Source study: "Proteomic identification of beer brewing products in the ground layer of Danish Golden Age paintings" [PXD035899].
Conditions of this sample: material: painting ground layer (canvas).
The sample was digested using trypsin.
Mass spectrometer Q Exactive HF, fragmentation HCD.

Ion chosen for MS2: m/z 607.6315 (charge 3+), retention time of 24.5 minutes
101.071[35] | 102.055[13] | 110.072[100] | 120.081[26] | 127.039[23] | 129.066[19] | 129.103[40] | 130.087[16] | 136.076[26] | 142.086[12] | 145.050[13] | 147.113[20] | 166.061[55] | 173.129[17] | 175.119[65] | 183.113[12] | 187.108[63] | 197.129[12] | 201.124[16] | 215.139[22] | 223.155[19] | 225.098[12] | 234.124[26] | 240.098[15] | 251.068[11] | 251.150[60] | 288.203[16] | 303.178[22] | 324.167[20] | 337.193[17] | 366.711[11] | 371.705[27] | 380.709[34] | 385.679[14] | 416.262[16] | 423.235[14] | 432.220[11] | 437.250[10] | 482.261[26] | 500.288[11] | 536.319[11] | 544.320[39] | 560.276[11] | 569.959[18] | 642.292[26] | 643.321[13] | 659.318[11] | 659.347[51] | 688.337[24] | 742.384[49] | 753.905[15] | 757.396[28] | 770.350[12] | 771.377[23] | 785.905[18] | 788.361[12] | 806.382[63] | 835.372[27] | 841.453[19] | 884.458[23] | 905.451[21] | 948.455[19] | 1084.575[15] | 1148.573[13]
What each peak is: 175.119 -> y1, 288.203 -> y2, 416.262 -> y3, 544.320 -> y4, 659.347 -> y5, 806.382 -> y6, 905.451 -> y7, 788.361 -> b6, 742.384 -> y6-CH4SO, 841.453 -> y7-CH4SO, 482.261 -> b4-H2O, 642.292 -> b5-H2O, 770.350 -> b6-H2O, 385.679 -> b6-H2O(2+), 102.055 -> a1, 215.139 -> a2, 101.071 -> imm(Q)
Call: ELK[+58.0055]AC[+57.0215]QQVM[+15.9949]DQQLR
Chance of being right: 70%
Lower-ranked matches: none of these (prob. 30%)